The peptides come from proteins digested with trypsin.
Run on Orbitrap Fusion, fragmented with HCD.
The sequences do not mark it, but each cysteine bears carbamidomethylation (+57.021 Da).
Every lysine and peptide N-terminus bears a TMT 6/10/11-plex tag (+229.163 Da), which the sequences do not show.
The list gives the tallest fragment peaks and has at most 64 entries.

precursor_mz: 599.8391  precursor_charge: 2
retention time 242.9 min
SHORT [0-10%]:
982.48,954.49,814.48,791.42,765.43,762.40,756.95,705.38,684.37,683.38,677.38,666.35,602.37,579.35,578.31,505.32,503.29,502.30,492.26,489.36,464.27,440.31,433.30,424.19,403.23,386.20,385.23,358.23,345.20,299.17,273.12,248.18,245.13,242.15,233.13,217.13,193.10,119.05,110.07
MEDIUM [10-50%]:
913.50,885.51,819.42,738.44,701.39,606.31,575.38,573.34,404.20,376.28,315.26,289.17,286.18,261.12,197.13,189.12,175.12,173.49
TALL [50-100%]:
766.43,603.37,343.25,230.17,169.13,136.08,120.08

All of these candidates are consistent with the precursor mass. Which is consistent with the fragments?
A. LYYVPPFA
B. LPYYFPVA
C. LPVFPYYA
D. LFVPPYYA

Best fit: B

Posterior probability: 0.98
Fragment matches:
imm. F 120.08
imm. Y 136.08
int. PV-CO 169.13
y2 189.12
int. PV 197.13
int. FP-CO 217.13
tag ion 230.17
int. PY-CO 233.13
int. FP 245.13
int. PY 261.12
y3 286.18
a1 315.26
b1 343.25
int. PYY 424.19
b2 440.31
a3 575.38
b3 603.37
a4 738.44
b4 766.43
a5 885.51
b5 913.50
Further peaks fit a co-eluting peptide: DFNVGGYIQAVLDR [z=3] - y1 175.12, y3 403.23, b2 492.26, y4 502.30, y5 573.34, b3 606.31, y6 701.39, b4 705.38, b5 762.40, y7 814.48, b6 819.42, b7 982.48